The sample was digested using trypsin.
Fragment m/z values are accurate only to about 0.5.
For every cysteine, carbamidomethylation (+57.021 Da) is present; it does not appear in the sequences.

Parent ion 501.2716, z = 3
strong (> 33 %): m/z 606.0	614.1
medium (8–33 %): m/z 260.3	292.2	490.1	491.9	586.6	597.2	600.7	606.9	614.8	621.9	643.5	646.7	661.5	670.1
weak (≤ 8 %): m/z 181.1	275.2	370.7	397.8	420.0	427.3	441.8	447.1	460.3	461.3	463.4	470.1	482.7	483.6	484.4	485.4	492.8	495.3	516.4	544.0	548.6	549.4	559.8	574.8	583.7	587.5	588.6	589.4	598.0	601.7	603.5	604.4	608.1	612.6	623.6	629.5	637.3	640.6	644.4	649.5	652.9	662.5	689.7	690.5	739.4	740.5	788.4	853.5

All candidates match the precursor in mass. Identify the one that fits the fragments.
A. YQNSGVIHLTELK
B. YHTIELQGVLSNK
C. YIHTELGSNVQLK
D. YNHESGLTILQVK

Option A: YQNSGVIHLTELK.

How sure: 99%
Assigned peaks: 606.0 is y11^2 | 490.1 is y4 | 621.9 is b11^2 | 292.2 is b2 | 260.3 is y2 | 670.1 is y12^2 | 597.2 is y11-18^2 | 603.5 is y5 | 740.5 is y6 | 853.5 is y7